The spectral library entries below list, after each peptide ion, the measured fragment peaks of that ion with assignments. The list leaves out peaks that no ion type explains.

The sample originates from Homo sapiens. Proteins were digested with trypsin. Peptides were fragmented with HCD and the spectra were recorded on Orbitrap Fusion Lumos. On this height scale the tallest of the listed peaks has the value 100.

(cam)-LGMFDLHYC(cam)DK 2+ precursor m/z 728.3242
pic 120.081 intensité 9 = immonium F
pic 129.103 intensité 14 = y1-H2O
pic 130.087 intensité 6 = y1-NH3
pic 136.076 intensité 15 = immonium Y
pic 143.118 intensité 100 = a1
pic 147.113 intensité 13 = y1
pic 200.140 intensité 12 = a2
pic 201.124 intensité 10 = int DL-CO
pic 228.135 intensité 48 = b2
pic 229.119 intensité 7 = int DL
pic 262.140 intensité 8 = y2
pic 359.175 intensité 7 = b3
pic 366.179 intensité 6 = int DLH
pic 422.172 intensité 15 = y3
pic 585.235 intensité 25 = y4
pic 621.270 intensité 7 = b5
pic 722.295 intensité 23 = y5
pic 835.378 intensité 18 = y6
pic 950.404 intensité 13 = y7
pic 1097.473 intensité 16 = y8
pic 1228.515 intensité 9 = y9
pic 1285.536 intensité 21 = y10
Assignment confidence: fairly confident